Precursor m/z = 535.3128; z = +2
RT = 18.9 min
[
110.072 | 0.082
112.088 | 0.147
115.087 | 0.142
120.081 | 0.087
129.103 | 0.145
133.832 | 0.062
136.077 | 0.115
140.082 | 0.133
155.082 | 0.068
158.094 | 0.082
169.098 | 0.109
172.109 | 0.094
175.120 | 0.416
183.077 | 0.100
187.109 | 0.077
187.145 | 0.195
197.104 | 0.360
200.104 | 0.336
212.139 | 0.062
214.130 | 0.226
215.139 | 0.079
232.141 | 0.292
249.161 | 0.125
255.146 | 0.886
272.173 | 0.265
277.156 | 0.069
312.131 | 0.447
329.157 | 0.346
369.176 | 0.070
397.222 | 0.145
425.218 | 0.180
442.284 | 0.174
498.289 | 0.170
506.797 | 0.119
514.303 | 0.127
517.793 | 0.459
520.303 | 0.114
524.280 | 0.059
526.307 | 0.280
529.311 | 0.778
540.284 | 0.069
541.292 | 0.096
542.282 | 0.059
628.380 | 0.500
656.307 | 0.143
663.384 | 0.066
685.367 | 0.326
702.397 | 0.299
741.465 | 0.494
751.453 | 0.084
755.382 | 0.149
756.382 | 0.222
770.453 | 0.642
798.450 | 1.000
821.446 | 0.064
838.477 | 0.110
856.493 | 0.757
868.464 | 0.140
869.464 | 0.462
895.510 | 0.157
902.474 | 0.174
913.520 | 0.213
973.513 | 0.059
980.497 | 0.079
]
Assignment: GRDLVSGLPR
ID confidence: high, 99%
Close rivals: n/a
Modifications: none
Formula: C45H80N16O14
Precursor mass error: +6.6 ppm
Explained intensity: 62%
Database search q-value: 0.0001
Protein match: Cell shape-determining protein MreB (mreB, A0A6N7ITT3)
Neutral mass: 1068.611 Da
Order taken from the database: none
Assignments:
112.088  immonium R-NH3
158.094  y1-NH3+
169.098  VS-H2O internal
175.120  y1+
187.109  VS internal
197.104  b2-NH3+
214.130  b2+
255.146  y2-NH3+
272.173  y2+
312.131  b3-NH3+
329.157  b3+
425.218  b4-NH3+
442.284  y4+
498.289  y9-NH3++
506.797  y9++
524.280  b5-NH3+
526.307  precursor-H2O++
529.311  y5+
628.380  y6+
685.367  b7+
741.465  y7+
770.453  a8+
798.450  b8+
838.477  y8-H2O+
856.493  y8+
895.510  b9+

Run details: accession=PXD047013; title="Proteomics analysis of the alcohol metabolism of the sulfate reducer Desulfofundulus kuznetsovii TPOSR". Taxonomy: Desulfofundulus sp. TPOSR. The sample: strain: TPOSR (DSM 110707); genome: GCF_011393055.1; material: cells; treatment: lactate (20 mM) as electron donor; time: mid-exponential phase. Cleaved with trypsin. The fragmentation method was HCD, and the measurements were made on Orbitrap Exploris 480.